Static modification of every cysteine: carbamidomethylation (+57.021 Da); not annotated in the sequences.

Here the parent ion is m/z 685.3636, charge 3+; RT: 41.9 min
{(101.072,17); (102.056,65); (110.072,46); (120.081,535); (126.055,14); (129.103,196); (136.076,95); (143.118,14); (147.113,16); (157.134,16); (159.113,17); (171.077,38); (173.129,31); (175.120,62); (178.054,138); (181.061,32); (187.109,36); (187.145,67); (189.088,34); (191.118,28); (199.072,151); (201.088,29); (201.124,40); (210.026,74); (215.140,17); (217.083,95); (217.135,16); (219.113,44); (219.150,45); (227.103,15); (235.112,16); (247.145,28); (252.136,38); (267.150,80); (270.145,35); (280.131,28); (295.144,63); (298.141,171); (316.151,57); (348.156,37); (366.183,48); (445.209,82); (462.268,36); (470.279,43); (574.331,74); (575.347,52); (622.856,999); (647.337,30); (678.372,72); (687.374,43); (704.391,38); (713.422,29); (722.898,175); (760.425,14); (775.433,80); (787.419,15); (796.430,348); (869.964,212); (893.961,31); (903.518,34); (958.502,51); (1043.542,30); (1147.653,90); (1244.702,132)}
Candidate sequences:
* ESVFFAEPPFKAEISSIR	99%
PTMs: none
Elemental formula: C96H144N22O28
Theoretical neutral mass: 2053.0520 Da
Error: +8.2 ppm
Explained intensity: 79%
Bond coverage: 12 of 17
Protein: Ankycorbin (RAI14, Q9P0K7)
Taxon: Homo sapiens
Measured neutral mass: 2053.069 Da
Stretches of unproven order: E1-S2, P9-K11, S15-I17
Annotated peaks: a1 (102.056), imm F (120.081), int(SV-CO) (159.113), int(IS-CO) (173.129), y1 (175.120), int(SV) (187.109), a2 (189.088), int(FA-CO) (191.118), b2-H2O (199.072), int(AE) (201.088), int(IS) (201.124), b2 (217.083), int(FA) (219.113), int(VF-CO) (219.150), int(EP) (227.103), int(VF) (247.145), int(FF-CO) (267.150), int(FF) (295.144), b3-H2O (298.141), b3 (316.151), int(FAE) (348.156), int(FFA) (366.183), b4-H2O (445.209), y4 (462.268), int(PPFK) (470.279), y10 2+ (574.331), y5 (575.347), y11 2+ (622.856), y12-H2O 2+ (678.372), y12 2+ (687.374), y6 (704.391), y13 2+ (722.898), y7 (775.433), y14-H2O 2+ (787.419), y14 2+ (796.430), y15 2+ (869.964), y10 (1147.653), y11 (1244.702)

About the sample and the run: The sample originates from Homo sapiens. The protease here was trypsin. Acquired with HCD fragmentation.